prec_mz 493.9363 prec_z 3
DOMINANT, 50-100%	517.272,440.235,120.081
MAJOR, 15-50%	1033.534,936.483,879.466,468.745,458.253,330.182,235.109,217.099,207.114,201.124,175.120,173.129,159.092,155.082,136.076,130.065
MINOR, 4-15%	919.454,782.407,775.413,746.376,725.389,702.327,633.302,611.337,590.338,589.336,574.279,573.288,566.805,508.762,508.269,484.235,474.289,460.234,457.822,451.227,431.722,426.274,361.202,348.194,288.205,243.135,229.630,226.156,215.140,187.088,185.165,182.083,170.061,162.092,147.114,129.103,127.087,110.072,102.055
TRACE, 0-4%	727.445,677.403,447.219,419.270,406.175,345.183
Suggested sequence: FSLVPGPGNHWIR (confidence 0.99)
Modifications: none
Calculated monoisotopic mass: 1478.7783 Da
Error: +5.9 ppm
Bonds covered: 11 of 12
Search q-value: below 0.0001
Precursor neutral mass: 1478.787 Da
Order not fixed by the main ion series: F1-S2
Annotated peaks:
ion	m/z
y(1)	175.120
y(2)	288.205
y(3)	474.289
y(4)	611.337
y(5)	725.389
y(6)	782.407
y(7)	879.466
y(7) 2+	440.235
y(8)	936.483
y(8) 2+	468.745
y(9)	1033.534
y(9) 2+	517.272
y(10) 2+	566.805
b(2)	235.109
b(3)	348.194
y(7)-NH3 2+	431.722
y(8)-NH3	919.454
y(8)-NH3 2+	460.234
y(9)-NH3 2+	508.762
b(2)-H2O	217.099
b(3)-H2O	330.182
a(2)	207.114
internal PG-CO	127.087
internal PG	155.082
internal SL-CO	173.129
internal SL	201.124
immonium H	110.072
immonium F	120.081
immonium W	159.092
Likely interfering peptide: KPSIYWEDPWR (3+), giving b(2) 226.156, y(2) 361.202, b(4) 426.274, y(3) 458.253, b(5) 589.336, y(5) 702.327, b(6) 775.413

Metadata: The sample was taken from Saccharomyces cerevisiae. Recorded for this sample: material: mitochondria; genotype: wild type; method: Orbitrap Exploris 480, DDA positive mode. The digestion used trypsin. The spectra were recorded with HCD fragmentation.